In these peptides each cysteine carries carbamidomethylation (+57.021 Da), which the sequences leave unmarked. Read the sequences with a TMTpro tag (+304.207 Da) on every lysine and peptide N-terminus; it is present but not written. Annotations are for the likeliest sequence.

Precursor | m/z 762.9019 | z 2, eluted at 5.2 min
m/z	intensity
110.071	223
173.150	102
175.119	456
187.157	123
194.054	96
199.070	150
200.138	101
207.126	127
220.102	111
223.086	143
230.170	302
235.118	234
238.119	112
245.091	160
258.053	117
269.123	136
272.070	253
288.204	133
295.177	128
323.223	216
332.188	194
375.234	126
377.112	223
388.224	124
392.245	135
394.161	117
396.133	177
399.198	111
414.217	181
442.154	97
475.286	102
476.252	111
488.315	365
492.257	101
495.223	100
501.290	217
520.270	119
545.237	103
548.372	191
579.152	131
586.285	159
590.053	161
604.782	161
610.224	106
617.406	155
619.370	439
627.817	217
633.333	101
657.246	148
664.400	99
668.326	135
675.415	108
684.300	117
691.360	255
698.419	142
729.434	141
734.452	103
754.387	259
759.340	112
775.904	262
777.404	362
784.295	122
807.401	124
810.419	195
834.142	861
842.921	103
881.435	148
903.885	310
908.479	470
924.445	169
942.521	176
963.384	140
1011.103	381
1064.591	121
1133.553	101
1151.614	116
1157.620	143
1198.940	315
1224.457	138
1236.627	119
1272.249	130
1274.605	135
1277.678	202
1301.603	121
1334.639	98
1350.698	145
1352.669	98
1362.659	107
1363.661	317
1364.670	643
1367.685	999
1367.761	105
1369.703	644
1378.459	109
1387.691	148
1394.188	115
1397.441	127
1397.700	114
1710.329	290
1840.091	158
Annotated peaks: {"y1": 175.12, "y2": 288.20, "y4": 488.32, "y6": 777.40, "y9": 1133.55, "b1": 392.25, "b3": 619.37, "b9": 1350.70, "precursor-NH3^2": 754.39}
Leading candidate: SLNECESLLR [90%]
Modified residues: only the fixed ones | Elemental formula: C57[13C]7H110N16[15N]2O22S | Calculated monoisotopic mass: 1523.7938 Da | Backbone bonds with an ion: 6 of 9 | Protein match: Disks large homolog 5 (DLG5, Q8TDM6) | Order not fixed by the main ion series: L2-N3, C5-E6, S7-L8

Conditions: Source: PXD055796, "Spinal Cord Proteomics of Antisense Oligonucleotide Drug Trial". Species of origin: Homo sapiens. Sample details: run type: fraction series; material: spinal cord tissue; extract: high-pH reversed-phase peptide fraction; fraction: 60. The proteins underwent trypsin digestion. How were the spectra acquired? On Orbitrap Astral, using HCD.